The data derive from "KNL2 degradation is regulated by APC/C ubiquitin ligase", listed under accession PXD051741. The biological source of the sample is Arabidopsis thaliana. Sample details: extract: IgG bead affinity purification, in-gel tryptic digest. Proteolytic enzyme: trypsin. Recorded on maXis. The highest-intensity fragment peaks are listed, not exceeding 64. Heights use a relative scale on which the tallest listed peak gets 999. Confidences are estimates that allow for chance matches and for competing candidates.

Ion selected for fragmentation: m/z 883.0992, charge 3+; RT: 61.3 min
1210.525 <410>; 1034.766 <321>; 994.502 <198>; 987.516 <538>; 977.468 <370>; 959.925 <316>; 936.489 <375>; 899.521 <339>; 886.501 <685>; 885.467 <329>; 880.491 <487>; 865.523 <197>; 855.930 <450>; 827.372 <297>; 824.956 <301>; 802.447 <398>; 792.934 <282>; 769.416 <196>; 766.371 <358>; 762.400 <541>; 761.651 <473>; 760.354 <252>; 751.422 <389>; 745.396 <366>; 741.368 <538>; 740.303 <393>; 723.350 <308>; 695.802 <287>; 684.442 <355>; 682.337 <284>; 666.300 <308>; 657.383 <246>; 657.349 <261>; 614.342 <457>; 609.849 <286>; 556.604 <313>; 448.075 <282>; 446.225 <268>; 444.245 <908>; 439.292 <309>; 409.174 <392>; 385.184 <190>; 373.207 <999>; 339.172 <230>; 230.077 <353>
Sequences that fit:
- TPSLFQLVDDTQDAEELMGLAPEK | 0.90
Modifications: none
Molecular formula: C115H183N27O42S
Precursor error: +0.9 ppm
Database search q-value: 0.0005
Peaks accounted for: 373.207 (y3+) | 444.245 (y4+) | 614.342 (y6+) | 745.396 (y7+) | 766.371 (y14++) | 769.416 (b7-H2O+) | 886.501 (b8+) | 987.516 (y9+)